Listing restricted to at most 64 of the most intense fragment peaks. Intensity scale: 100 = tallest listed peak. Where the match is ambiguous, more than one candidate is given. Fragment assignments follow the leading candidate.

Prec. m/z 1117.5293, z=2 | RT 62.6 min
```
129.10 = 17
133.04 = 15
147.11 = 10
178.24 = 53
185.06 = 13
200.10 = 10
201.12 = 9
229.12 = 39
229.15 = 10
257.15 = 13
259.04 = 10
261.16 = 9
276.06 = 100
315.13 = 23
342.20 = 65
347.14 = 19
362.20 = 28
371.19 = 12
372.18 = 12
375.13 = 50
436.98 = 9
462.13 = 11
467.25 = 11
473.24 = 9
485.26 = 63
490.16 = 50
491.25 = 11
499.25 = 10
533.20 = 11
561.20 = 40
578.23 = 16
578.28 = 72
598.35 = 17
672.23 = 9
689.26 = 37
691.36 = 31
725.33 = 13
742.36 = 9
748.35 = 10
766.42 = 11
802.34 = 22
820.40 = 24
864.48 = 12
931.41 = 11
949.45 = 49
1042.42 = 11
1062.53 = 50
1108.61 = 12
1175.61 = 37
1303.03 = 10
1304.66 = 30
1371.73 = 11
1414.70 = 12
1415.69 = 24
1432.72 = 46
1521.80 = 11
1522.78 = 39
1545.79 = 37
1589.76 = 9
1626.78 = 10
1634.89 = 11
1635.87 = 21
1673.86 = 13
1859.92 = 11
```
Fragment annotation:
129.10	y1-H2O
133.04	a1
147.11	y1
200.10	int AQ
201.12	int IS
261.16	y2
276.06	b2
315.13	int DAQ
347.14	a3
362.20	y3
371.19	int IQE
372.18	int IEE
375.13	b3
473.24	y4-H2O
485.26	int EIIE
490.16	b4
491.25	y4
499.25	int QIQE
533.20	a5
561.20	b5
578.28	y5
672.23	b6-NH3
689.26	b6
691.36	y6
802.34	b7
820.40	y7
949.45	y8
1042.42	b9-NH3
1062.53	y9
1175.61	y10
1304.66	y11
1414.70	y12-H2O
1415.69	y12-NH3
1432.72	y12
1545.79	y13
1673.86	y14
1859.92	y16
Sequences that fit:
1. C[Carbamidomethyl]DVDAQIQEIIEEISETNK [0.99]
PTMs: carbamidomethylation on C1; Calculated monoisotopic mass: 2233.0420 Da; Intensity explained: 69%; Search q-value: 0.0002; Species: Prevotella intermedia; Precursor neutral mass: 2233.044 Da; Order not shown by the fragments: C1-D2

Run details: The sample was sourced from Prevotella intermedia ATCC 25611 = DSM 20706. The sample: strain: ATCC 25611. Digest: trypsin. Recorded with HCD fragmentation (instrument: Orbitrap Fusion Lumos).